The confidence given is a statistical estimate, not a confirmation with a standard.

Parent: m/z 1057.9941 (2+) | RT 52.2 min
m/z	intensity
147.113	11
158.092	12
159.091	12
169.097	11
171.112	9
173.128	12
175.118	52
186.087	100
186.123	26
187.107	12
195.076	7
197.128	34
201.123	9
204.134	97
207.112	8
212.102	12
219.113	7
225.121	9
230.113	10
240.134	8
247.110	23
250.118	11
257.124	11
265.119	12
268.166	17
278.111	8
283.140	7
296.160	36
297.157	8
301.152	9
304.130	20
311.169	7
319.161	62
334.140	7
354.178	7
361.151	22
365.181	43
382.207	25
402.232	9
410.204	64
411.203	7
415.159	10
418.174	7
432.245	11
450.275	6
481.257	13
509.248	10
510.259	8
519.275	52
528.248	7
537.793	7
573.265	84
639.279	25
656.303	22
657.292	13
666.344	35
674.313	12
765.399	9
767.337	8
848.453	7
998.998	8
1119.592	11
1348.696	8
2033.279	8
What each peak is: y1 147.113; internal AN-CO 158.092; internal SL-CO 173.128; internal AN 186.087; y2-H2O 186.123; y2-NH3 187.107; a2 197.128; internal SL 201.123; y2 204.134; b2-H2O 207.112; internal TQ-H2O 212.102; b2 225.121; internal TQ 230.113; internal NY-CO 250.118; internal YT 265.119; a3 268.166; internal NY 278.111; b3 296.160; y3-H2O 301.152; y3 319.161; a4 382.207; b4 410.204; y4 432.245; y5 519.275; b5 573.265; b6-H2O 656.303; b6-NH3 657.292; y6 666.344; b6 674.313
Proposed sequence: (pyro)-QLANYTQM(ox)GGGVMVFSLDGK
Confidence: low
Other contenders: (pyro)-QLANYTQMGGGVM(ox)VFSLDGK (very low)
Localization is not certain.

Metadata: Protease for the digest: trypsin. These are HCD spectra acquired on Q Exactive Plus.